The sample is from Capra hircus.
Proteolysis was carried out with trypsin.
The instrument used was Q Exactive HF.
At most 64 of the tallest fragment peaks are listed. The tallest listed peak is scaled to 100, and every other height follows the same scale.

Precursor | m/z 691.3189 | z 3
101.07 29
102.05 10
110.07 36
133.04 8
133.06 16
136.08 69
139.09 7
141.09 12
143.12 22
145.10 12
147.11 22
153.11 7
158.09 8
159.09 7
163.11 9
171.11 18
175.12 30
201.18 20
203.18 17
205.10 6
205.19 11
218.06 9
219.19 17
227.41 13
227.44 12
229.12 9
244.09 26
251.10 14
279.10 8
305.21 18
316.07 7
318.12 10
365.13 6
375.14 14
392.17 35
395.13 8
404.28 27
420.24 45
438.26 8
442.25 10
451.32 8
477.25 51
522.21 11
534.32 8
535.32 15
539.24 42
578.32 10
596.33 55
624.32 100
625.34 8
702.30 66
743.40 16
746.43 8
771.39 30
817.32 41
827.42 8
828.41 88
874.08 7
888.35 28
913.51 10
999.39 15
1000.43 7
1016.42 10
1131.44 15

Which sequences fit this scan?
(+304.21)-DGFFGLDQADYFGC(+57.02)R
Match confidence: firm, 99%
Alternative assignments: none in contention

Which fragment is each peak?
101.07: imm(Q); 133.04: imm(C(cam)); 136.08: imm(Y); 143.12: int GL-CO; 158.09: y1-NH3; 171.11: int GL; 175.12: y1; 205.10: int GF; 229.12: int LD; 244.09: int DQ; 279.10: int DY; 305.21: tag ion; 318.12: y2-NH3; 365.13: int FGC(+57.02); 375.14: y3-NH3; 392.17: y3; 420.24: b1; 477.25: b2; 522.21: y4-NH3; 539.24: y4; 596.33: a3; 624.32: b3; 702.30: y5; 743.40: a4; 771.39: b4; 817.32: y6; 828.41: b5; 888.35: y7; 999.39: y8-NH3; 1016.42: y8; 1131.44: y9